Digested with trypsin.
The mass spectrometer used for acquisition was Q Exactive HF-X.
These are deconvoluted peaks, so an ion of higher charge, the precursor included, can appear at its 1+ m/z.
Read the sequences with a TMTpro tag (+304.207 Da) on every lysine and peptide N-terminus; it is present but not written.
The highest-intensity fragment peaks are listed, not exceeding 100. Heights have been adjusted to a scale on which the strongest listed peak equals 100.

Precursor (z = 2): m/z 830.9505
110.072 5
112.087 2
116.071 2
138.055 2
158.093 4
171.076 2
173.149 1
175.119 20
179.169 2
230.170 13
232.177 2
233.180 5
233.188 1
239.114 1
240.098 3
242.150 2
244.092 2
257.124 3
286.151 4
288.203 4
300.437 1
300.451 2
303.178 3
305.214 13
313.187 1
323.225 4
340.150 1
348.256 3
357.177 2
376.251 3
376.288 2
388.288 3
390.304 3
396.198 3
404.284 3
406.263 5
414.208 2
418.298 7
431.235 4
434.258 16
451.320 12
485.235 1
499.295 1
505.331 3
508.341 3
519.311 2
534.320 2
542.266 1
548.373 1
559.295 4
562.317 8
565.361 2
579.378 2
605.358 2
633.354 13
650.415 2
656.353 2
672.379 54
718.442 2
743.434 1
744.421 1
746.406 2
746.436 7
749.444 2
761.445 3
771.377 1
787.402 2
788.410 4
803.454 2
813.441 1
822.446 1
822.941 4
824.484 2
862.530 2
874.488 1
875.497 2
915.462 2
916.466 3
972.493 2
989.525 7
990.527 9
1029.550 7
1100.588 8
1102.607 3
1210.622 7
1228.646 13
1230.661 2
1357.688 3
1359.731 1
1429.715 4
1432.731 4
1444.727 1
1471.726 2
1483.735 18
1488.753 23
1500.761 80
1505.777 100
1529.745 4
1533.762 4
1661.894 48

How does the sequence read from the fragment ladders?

Precursor neutral mass is 1659.886 Da (m/z 830.9505, charge state 2+).

Reading the y ions from the C-terminus, with water plus a proton (19.018) as the start:
y1 175.119: +156.101 = R
y2 303.178: +128.059 = Q
y3 431.235: +128.057 = Q
y4 559.295: +128.060 = Q
y5 672.379: +113.084 = L/I
y6 787.402: +115.023 = D
y7 915.462: +128.060 = Q
Whole peptide (MH+) minus the last y ion: 745.43 = unidentified residues

b ions, from the N-terminus, starting at a proton (1.007):
b1 434.258: +433.251 = E with the terminal +304.21
b2 562.317: +128.059 = Q
b3 633.354: +71.037 = A
b4 746.436: +113.082 = L/I
b5 874.488: +128.052 = Q
b6 989.525: +115.037 = D
b7 1102.607: +113.082 = L/I
b8 1230.661: +128.054 = Q
How far from the last b ion to MH+ minus water? 412.22 = unidentified residues

With a calculated mass of 1659.886 Da, EQALQDLQQQR is the matched peptide. The masses do not tell L from I, so that choice is not read from the ladders.

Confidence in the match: 99%
What each peak is: 175.119: y1+ | 303.178: y2+ | 431.235: y3+ | 559.295: y4+ | 672.379: y5+ | 787.402: y6+ | 915.462: y7+ | 434.258: b1+ | 562.317: b2+ | 633.354: b3+ | 746.436: b4+ | 874.488: b5+ | 989.525: b6+ | 1102.607: b7+ | 1230.661: b8+ | 158.093: y1-NH3+ | 286.151: y2-NH3+ | 414.208: y3-NH3+ | 542.266: y4-NH3+ | 1210.622: y10-NH3+ | 972.493: b6-NH3+ | 406.263: a1+ | 534.320: a2+ | 605.358: a3+ | 718.442: a4+ | 822.446: precursor-NH3++ | 313.187: int QAL | 357.177: int LQD | 485.235: int QDLQ | 112.087: immonium R-NH3 | 305.214: cleaved tag | 990.527: b6+ 13C